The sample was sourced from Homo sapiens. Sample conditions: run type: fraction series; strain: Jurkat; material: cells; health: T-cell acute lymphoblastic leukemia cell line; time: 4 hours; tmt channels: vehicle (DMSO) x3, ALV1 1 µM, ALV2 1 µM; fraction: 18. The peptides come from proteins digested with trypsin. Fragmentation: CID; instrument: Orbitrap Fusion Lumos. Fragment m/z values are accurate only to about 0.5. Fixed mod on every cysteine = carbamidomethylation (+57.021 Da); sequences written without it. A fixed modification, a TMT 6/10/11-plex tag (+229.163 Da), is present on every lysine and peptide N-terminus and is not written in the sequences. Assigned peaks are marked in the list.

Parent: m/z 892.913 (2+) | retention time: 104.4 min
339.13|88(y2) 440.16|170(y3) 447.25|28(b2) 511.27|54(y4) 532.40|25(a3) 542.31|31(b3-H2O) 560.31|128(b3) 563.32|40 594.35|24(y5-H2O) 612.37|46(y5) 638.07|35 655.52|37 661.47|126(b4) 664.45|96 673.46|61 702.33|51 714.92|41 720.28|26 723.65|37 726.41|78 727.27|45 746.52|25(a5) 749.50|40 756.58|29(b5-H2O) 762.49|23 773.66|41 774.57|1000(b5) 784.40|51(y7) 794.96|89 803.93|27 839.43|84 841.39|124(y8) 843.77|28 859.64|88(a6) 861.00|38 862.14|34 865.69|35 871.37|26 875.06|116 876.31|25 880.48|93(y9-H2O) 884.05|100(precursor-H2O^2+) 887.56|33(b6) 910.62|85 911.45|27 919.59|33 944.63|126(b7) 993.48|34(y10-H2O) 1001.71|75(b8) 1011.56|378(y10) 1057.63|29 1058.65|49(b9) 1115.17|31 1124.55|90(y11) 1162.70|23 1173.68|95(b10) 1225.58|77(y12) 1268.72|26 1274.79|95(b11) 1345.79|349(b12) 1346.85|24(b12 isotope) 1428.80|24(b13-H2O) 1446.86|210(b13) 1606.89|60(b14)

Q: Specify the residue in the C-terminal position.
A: Cysteine (C)

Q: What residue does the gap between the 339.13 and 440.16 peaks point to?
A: The spacing of 101.03 matches threonine (T), whose residue mass is 101.05.

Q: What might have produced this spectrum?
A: GCITIIGGGDTATCC [99%]

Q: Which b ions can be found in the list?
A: b2, b3, b4, b5, b6, b7, b8, b9, b10, b11, b12, b13 and b14.

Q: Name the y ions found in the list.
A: y2, y3, y4, y5, y7, y8, y10, y11 and y12.